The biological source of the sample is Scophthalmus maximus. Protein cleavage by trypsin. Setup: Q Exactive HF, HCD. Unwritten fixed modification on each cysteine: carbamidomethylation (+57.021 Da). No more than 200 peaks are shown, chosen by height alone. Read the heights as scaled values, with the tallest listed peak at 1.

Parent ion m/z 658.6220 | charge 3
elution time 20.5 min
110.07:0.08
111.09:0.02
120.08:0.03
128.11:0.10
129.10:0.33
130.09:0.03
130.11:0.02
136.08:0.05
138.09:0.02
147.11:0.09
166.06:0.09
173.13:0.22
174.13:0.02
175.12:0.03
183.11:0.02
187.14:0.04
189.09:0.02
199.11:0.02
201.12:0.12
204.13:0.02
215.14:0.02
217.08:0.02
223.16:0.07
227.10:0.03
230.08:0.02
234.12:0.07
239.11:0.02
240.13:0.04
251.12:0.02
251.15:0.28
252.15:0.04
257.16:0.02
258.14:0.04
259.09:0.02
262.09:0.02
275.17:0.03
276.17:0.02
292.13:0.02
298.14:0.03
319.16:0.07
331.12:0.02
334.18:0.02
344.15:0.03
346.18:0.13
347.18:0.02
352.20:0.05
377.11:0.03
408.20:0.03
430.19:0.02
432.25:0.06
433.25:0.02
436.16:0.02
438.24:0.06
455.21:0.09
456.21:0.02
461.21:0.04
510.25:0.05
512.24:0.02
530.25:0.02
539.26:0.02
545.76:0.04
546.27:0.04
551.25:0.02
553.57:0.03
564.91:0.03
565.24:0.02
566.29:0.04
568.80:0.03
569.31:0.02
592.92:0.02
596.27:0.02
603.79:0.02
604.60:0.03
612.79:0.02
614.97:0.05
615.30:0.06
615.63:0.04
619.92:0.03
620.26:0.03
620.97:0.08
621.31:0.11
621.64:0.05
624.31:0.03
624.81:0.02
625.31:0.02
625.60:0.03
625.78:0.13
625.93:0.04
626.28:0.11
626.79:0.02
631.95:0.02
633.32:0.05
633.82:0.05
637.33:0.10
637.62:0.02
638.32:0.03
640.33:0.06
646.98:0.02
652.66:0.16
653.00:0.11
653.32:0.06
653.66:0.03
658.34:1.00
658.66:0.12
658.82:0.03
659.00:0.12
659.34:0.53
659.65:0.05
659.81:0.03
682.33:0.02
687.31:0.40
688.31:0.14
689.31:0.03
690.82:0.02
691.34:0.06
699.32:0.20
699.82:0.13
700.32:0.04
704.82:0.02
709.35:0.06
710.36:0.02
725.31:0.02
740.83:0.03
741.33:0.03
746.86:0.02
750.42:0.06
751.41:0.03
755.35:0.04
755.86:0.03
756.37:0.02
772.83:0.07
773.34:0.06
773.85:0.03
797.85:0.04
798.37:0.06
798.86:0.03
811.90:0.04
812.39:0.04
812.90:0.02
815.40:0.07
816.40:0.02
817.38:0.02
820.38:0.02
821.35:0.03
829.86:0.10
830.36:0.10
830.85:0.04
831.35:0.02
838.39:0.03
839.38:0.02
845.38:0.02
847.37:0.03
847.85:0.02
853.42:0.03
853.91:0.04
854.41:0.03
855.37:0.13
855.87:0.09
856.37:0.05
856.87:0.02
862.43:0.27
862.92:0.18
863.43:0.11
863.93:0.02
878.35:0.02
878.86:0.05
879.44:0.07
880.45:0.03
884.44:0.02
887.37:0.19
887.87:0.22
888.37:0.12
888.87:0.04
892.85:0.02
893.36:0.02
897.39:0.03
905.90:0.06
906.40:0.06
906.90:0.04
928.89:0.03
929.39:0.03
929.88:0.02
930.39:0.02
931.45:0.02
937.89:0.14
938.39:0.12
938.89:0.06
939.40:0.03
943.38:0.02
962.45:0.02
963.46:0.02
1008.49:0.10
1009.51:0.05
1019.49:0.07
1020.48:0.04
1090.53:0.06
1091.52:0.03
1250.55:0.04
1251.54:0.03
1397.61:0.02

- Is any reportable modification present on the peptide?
  Affirmative: oxidation on M5.

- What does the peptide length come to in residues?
  Peptide length = 17 residues.

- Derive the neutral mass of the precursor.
  Using (m/z − 1.00728) × 3, the mass is 1972.844 Da.

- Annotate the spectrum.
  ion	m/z
y1	175.12
y3	346.18
y4	461.21
y6	687.31
y6²⁺	344.15
y7	815.40
y7²⁺	408.20
y9	1019.49
y9²⁺	510.25
y10	1090.53
y10²⁺	545.76
y11	1250.55
y11²⁺	625.78
y12	1397.61
y12²⁺	699.32
y13²⁺	772.83
y14²⁺	829.86
y14³⁺	553.57
y15²⁺	887.37
y16²⁺	937.89
y16³⁺	625.60
b2	201.12
b4	430.19
y7-NH3	798.37
y13-CH4SO²⁺	740.83
y14-CH4SO²⁺	797.85
y15-CH4SO²⁺	855.37
y15-H2O²⁺	878.35
y15-NH3²⁺	878.86
y16-CH4SO²⁺	905.90
y16-H2O²⁺	928.89
b2-H2O	183.11
b3-H2O	298.14
a2	173.13
int TDN	331.12
int DNM(ox)	377.11
int FCAG	436.16
immonium F	120.08
a2 13C	174.13
y10²⁺ 13C	546.27
y16³⁺ 13C	625.93
y11²⁺ 13C	626.28
y6 13C	688.31
y6 13C2	689.31
y12²⁺ 13C	699.82
y12²⁺ 13C2	700.32
y13-CH4SO²⁺ 13C	741.33
y13²⁺ 13C	773.34
y13²⁺ 13C2	773.85
y7 13C	816.40
y14²⁺ 13C	830.36
y15-CH4SO²⁺ 13C	855.87
y15-CH4SO²⁺ 13C2	856.37
y15-CH4SO²⁺ 13C3	856.87
y15²⁺ 13C	887.87
y15²⁺ 13C2	888.37
y15²⁺ 13C3	888.87
y16-CH4SO²⁺ 13C	906.40
y16-CH4SO²⁺ 13C2	906.90
y16-H2O²⁺ 13C	929.39
y16²⁺ 13C	938.39
y16²⁺ 13C2	938.89
y10 13C	1091.52

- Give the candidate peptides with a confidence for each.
  VTDNM(ox)FCAGFKPEDGNR
Certainty: 0.99
Probably co-isolated: LHTLEDEKEELAQYQK [z=3] - y1 147.11, b2 251.15, y2 275.17, b3 352.20, y3 438.24, y5 637.33, b6 709.35, y8 1008.49